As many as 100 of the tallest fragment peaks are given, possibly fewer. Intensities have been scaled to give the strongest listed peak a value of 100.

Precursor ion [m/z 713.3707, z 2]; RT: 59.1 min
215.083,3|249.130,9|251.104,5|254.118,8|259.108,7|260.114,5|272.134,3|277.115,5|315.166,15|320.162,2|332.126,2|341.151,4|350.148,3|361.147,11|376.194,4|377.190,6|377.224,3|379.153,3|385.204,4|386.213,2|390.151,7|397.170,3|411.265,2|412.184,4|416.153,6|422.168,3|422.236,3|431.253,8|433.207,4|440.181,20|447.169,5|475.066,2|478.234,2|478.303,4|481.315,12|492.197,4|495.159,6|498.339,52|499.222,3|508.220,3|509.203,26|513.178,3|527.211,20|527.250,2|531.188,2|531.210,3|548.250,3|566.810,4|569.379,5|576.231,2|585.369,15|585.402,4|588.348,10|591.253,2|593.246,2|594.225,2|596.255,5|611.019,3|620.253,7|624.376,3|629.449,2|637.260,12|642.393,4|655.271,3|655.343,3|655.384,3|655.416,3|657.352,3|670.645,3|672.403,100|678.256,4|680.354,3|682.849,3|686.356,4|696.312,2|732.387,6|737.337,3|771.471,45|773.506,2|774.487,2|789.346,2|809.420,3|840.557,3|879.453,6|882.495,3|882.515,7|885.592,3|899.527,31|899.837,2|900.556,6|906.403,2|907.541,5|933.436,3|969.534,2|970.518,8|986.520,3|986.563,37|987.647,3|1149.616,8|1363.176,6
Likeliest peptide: (+27.99)-TFYSQVSSPLLR (prob. 0.90)
Modified residues: formylation on the N-terminus
Share of listed intensity explained: 59%
Bond coverage: 7 of 11
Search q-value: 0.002
Neutral mass: 1424.727 Da
Peak identities:
251.104 → internal YS
259.108 → b2-H2O
277.115 → b2
315.166 → internal SQV
385.204 → internal SSPL
412.184 → a3
422.168 → b3-H2O
440.181 → b3
481.315 → y4-NH3
498.339 → y4
509.203 → b4-H2O
527.211 → b4
585.369 → y5
637.260 → b5-H2O
655.271 → b5
655.384 → y6-NH3
672.403 → y6
771.471 → y7
882.495 → y8-NH3
899.527 → y8
969.534 → y9-NH3
986.563 → y9
1149.616 → y10

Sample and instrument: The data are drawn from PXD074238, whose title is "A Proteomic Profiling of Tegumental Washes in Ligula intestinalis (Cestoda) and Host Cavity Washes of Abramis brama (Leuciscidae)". The sample: extract: PBS wash with protease inhibitors. Proteolytic enzyme: trypsin. Measured on timsTOF Pro.